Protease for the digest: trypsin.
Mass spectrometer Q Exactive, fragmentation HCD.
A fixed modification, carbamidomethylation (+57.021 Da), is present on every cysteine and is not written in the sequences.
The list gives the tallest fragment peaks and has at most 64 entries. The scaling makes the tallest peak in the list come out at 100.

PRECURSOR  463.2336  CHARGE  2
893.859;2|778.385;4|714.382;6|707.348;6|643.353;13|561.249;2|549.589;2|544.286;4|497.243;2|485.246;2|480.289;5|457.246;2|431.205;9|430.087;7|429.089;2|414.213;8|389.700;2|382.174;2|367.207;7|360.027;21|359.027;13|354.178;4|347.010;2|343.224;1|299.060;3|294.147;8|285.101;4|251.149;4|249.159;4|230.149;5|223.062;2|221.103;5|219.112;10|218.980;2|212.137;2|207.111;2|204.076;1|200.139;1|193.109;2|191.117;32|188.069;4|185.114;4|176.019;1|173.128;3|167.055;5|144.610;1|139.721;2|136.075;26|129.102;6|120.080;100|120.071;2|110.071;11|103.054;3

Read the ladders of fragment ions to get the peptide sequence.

The precursor at m/z 463.2336 with charge 2+ has a neutral mass of 924.453 Da.

The y series is read from the C-terminus and starts from water plus a proton (19.018):
y2 294.147: +275.129 = possibly F + Q, or K + M(+15.99) (order not shown)
y3 431.205: +137.058 = H
y4 544.286: +113.081 = L/I
y5 707.348: +163.062 = Y
y6 778.385: +71.037 = A
Spacing between the final y ion and MH+: 147.07 = F

b series, read from the N-terminus, beginning at a proton (1.007):
b2 219.112: +218.105 = possibly A + F (order not shown)
b3 382.174: +163.062 = Y

That gives FAYLH<275.129>; these steps do not settle the rest. I and L are not distinguished.

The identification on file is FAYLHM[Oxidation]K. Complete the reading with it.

- M[Oxidation]K: calculated 275.130, observed 275.129
Total: 924.453 Da calculated, 924.453 Da from the precursor.

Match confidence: firm, 99%
Identified fragments: 110.071 imm. H; 120.080 imm. F; 129.102 y1-H2O; 136.075 imm. Y; 191.117 a2; 219.112 b2; 230.149 y2-CH4SO; 251.149 int LH; 285.101 int HM[Oxidation]; 294.147 y2; 354.178 y5^2+; 367.207 y3-CH4SO; 382.174 b3; 389.700 y6^2+; 414.213 int YLH; 431.205 y3; 480.289 y4-CH4SO; 485.246 int AYLH; 544.286 y4; 561.249 int YLHM[Oxidation]; 643.353 y5-CH4SO; 707.348 y5; 778.385 y6